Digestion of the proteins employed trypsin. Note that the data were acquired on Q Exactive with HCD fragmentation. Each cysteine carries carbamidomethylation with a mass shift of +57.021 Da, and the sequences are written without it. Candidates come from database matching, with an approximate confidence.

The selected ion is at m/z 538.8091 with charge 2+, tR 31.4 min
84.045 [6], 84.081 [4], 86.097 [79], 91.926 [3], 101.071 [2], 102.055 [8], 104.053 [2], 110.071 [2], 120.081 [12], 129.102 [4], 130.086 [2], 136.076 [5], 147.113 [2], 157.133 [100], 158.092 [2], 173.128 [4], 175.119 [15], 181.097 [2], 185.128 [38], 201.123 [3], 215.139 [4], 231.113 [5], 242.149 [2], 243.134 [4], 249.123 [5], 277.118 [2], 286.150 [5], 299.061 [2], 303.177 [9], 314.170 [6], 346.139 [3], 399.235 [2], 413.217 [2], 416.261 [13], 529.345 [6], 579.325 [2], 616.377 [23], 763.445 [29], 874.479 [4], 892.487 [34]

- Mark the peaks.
  175.119: y1 +R; 303.177: y2 +Q; 416.261: y3 +L; 529.345: y4 +L; 616.377: y5 +S; 763.445: y6 +F; 892.487: y7 +E; 185.128: b2 +AI; 314.170: b3 +E; 158.092: y1-NH3; 286.150: y2-NH3; 399.235: y3-NH3; 874.479: y7-H2O; 157.133: a2; 173.128: int(SL-CO); 201.123: int(SL); 215.139: int(IE-CO); 242.149: int(LQ); 243.134: int(IE); 249.123: int(EF-CO); 277.118: int(EF); 84.045: E-H2O immonium; 86.097: L/I immonium; 101.071: Q immonium; 102.055: E immonium; 120.081: F immonium

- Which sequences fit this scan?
  #1 AIEFSLLQR: secure

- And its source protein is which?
  Pyrophosphate--fructose 6-phosphate 1-phosphotransferase (pfp, L7VQ55, Thermoclostridium stercorarium), residues 296 to 304.

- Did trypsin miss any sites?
  No site was missed.